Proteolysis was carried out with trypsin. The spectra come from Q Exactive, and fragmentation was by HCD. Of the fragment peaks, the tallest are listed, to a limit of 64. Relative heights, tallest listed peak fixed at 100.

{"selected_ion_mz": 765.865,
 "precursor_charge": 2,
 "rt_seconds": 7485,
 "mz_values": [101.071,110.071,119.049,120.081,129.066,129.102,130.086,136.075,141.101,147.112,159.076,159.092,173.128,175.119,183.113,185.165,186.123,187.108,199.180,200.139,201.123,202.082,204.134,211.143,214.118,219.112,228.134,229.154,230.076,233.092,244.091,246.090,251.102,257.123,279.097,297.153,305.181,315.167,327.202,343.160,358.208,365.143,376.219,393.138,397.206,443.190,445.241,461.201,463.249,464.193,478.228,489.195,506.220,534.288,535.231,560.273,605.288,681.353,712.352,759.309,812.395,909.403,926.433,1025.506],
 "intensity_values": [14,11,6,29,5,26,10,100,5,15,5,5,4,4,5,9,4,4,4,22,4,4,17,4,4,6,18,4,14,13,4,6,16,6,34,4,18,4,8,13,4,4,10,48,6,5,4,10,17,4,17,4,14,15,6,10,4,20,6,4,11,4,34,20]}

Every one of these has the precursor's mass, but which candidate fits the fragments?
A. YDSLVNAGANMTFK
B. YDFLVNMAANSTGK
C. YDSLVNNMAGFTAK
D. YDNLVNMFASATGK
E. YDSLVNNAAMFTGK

Selected: D, YDNLVNMFASATGK. The b and y ions that match come to 2 for A, 4 for B, 2 for C, 14 for D and 4 for E.

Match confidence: high
Explained peaks:
120.081	imm(F)
129.102	y1-H2O
130.086	y1-NH3
136.075	imm(Y)
147.112	y1
159.076	internal AS
186.123	y2-H2O
187.108	y2-NH3
200.139	internal NL-CO
202.082	internal DN-CO
204.134	y2
214.118	internal VN
219.112	internal FA
228.134	internal NL
230.076	internal DN
246.090	internal NM
251.102	a2
279.097	b2
305.181	y3
327.202	internal NLV
343.160	internal DNL
358.208	y4-H2O
365.143	a3
376.219	y4
393.138	b3
445.241	y5-H2O
463.249	y5
464.193	internal NMFA
478.228	a4
489.195	b4-NH3
506.220	b4
534.288	y6
605.288	b5
681.353	y7
812.395	y8
909.403	y9-NH3
926.433	y9
1025.506	y10